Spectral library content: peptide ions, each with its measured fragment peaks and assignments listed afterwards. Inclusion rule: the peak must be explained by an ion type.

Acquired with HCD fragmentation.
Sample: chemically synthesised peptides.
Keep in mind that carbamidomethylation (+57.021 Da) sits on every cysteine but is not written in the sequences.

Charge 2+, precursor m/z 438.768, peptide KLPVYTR
136.076	1	Y immonium
169.133	7	internal PV-CO
175.119	6	y1
197.129	5	internal PV
214.191	1	a2
224.176	5	b2-H2O
225.159	2	b2-NH3
242.186	6	b2
276.167	1	y2
318.179	26	y5(2+)
360.192	2	internal PVY
422.201	2	y3-NH3
538.298	10	y4
617.339	2	y5-H2O
618.326	3	y5-NH3
635.350	100	y5
748.434	10	y6
Assignment confidence: 99%

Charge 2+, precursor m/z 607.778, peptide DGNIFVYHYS
110.071	24	H immonium
120.081	8	F immonium
136.076	14	Y immonium
145.061	7	a2
172.072	8	internal GN
173.056	18	b2
259.104	14	a3
269.088	18	b3-H2O
269.115	5	y2
273.135	17	internal YH-CO
287.098	100	b3
301.129	61	internal YH
383.154	8	b4-NH3
406.172	50	y3
464.192	16	internal YHY
530.222	6	b5-NH3
547.265	32	internal FVYH
563.265	6	internal VYHY
569.234	30	y4
668.302	24	y5
815.372	56	y6
928.457	8	y7
Assignment confidence: 99%

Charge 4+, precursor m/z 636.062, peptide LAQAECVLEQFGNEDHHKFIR
110.071	17	H immonium
120.081	54	F immonium
133.043	15	C(cam) immonium
157.133	32	a2
175.118	33	y1
185.128	19	b2
200.102	21	internal AQ
243.133	19	internal LE
313.186	14	b3
361.115	14	internal AEC
419.245	26	y6(2+)
435.270	36	y3
513.268	15	b5
563.365	32	y4
598.302	16	y9(2+)
617.805	15	y10-H2O(2+)
618.307	19	y10-H2O(2+) isotope
626.811	100	y10(2+)
673.295	33	b6
691.345	20	y11-H2O(2+)
691.837	20	y11-NH3(2+)
755.363	35	y12-H2O(2+)
755.864	84	y12-NH3(2+)
764.375	32	y12(2+)
772.362	30	b7
819.892	39	y13-H2O(2+)
828.895	58	y13(2+)
837.485	35	y6
885.441	48	b8
Assignment confidence: 99%